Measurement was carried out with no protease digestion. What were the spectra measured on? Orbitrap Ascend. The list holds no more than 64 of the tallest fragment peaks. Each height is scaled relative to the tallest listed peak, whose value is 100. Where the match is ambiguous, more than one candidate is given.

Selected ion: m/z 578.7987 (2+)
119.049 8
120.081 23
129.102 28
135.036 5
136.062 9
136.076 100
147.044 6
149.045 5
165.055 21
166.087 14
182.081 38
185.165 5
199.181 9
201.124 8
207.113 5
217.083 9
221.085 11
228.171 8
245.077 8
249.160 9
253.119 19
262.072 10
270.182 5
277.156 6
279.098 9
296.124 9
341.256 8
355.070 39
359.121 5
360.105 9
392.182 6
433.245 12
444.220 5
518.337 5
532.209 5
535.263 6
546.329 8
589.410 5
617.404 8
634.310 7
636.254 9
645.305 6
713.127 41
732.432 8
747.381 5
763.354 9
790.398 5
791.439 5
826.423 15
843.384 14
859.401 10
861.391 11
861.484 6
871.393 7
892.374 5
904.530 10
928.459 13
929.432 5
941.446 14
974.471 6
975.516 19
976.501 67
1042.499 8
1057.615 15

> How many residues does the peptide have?
Length: 9 residues.

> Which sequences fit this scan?
- VKIYLDENY [confident, 99%]

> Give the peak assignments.
182.081  y1
296.124  y2
929.432  y7
228.171  b2
341.256  b3
617.404  b5
732.432  b6
861.484  b7
975.516  b8
279.098  y2-NH3
636.254  y5-NH3
589.410  a5
359.121  internal DEN
392.182  internal YLD
518.337  internal KIYL
136.076  immonium Y